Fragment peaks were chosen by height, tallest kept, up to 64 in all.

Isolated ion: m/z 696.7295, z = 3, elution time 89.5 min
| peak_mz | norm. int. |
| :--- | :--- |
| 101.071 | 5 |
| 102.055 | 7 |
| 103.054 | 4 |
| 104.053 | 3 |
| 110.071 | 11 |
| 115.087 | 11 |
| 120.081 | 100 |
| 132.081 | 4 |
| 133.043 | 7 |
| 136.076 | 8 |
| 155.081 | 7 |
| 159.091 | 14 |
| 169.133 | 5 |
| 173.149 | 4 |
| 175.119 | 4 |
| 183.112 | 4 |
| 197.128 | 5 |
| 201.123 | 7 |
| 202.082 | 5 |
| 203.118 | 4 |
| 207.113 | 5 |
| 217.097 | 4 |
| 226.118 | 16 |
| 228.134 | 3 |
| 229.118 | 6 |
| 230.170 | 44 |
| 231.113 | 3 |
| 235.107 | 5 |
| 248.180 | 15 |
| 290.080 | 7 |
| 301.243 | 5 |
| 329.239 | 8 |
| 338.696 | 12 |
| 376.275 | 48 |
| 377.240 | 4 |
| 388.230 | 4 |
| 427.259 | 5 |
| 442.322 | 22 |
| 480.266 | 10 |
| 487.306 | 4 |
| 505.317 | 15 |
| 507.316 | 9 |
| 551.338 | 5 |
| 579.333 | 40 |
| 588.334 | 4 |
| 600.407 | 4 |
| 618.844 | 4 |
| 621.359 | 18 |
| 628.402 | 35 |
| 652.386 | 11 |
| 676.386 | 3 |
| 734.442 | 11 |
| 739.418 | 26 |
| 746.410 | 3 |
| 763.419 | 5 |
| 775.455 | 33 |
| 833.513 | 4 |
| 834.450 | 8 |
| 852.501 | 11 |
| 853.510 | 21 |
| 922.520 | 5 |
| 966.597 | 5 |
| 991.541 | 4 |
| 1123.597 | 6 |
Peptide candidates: {"[TMT6plex]-VLWPQLC[Carbamidomethyl]EVINMK[TMT6plex]": "confident"}
Modified residues: a TMT 6/10/11-plex tag on the N-terminus, carbamidomethylation on C7 and a TMT 6/10/11-plex tag on K13 | Formula: C90[13C]8H160N20[15N]2O23S2 | Share of listed intensity explained: 37% | Bond coverage: 10 of 12 | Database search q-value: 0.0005 | Protein's organism: Oreochromis niloticus | Observed mass: 2087.167 Da
Annotated peaks:
  101.071 imm. Q
  102.055 imm. E
  104.053 imm. M
  133.043 imm. C(cam)
  159.091 imm. W
  230.170 cleaved tag
  301.243 a1
  329.239 b1
  376.275 y1
  442.322 b2
  507.316 y2
  600.407 a3
  621.359 y3
  628.402 b3
  734.442 y4
  833.513 y5
  853.510 b5
  966.597 b6
Apparently also in the isolation window: [TMT6plex]-SYVPVFSNLLSFEK[TMT6plex] [z=3] - b2 480.266, y2 505.317, b3 579.333, y3 652.386, b4 676.386, y4 739.418, b5 775.455, y5 852.501, b6 922.520, b8 1123.597

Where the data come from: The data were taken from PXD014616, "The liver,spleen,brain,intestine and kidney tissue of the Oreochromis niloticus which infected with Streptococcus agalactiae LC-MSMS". Material from Oreochromis niloticus niloticus was analysed. Protease for the digest: trypsin. Acquired on Q Exactive with HCD.